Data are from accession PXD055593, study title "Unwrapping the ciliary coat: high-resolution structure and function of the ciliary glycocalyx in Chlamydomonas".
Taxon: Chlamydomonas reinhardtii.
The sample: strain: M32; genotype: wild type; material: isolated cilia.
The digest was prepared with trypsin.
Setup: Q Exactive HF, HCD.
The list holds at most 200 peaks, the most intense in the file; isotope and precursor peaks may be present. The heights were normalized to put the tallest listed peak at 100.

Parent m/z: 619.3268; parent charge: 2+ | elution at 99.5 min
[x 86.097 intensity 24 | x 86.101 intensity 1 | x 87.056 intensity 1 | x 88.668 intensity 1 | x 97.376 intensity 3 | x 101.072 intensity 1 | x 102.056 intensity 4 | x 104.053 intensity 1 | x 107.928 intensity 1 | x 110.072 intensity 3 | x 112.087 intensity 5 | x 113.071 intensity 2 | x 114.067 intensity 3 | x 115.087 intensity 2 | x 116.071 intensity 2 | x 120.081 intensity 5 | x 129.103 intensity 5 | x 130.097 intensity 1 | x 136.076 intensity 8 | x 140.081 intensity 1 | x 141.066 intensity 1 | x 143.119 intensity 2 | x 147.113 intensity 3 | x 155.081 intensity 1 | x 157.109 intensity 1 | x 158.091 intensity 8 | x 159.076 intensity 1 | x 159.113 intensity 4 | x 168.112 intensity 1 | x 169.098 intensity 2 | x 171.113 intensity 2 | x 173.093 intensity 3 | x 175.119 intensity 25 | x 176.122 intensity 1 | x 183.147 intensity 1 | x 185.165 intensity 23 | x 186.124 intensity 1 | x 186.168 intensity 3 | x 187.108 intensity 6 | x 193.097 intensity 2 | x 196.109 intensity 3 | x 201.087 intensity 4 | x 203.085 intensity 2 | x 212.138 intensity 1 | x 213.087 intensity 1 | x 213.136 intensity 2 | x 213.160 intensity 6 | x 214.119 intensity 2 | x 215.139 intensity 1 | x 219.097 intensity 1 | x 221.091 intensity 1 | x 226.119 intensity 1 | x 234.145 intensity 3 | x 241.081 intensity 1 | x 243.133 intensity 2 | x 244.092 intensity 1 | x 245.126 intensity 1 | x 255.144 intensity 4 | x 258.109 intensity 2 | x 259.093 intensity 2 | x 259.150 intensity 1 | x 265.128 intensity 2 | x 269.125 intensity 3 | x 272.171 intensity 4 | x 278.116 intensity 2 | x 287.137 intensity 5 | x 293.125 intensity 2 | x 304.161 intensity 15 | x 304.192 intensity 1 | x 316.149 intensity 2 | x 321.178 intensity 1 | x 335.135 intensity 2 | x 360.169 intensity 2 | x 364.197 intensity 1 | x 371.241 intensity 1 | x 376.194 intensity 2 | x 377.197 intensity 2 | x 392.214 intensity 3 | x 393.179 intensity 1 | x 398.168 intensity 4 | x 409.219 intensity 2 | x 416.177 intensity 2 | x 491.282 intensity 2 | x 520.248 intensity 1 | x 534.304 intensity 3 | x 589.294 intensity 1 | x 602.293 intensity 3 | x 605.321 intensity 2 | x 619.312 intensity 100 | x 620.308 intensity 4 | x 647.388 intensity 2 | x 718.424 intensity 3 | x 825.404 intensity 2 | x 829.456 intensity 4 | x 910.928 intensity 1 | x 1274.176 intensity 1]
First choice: LVAEGYNVASSK (probable, 95%)
Elemental formula: C54H88N14O19
Theoretical neutral mass: 1236.6350 Da
Precursor mass error: +3.3 ppm
Explained intensity: 24%
From protein: Radial spoke head protein 9 homolog (RSP9, Q27YU5)
Protein positions: 61-72
Organism: Chlamydomonas reinhardtii
Termini: one end was not made by the enzyme
Order not fixed by the main ion series: L1-V2, A3-E4, G5-Y6
Peak labels: immonium L/I (86.097) | immonium N (87.056) | immonium E (102.056) | y(1)-H2O (129.103) | immonium Y (136.076) | y(1) (147.113) | a(2) (185.165) | a(2) iso1 (186.168) | b(2) (213.160) | y(2) (234.145) | int AEG (258.109) | y(3) (321.178) | int GYN (335.135) | y(4) (392.214) | y(5) (491.282) | y(6) (605.321) | y(8) (825.404)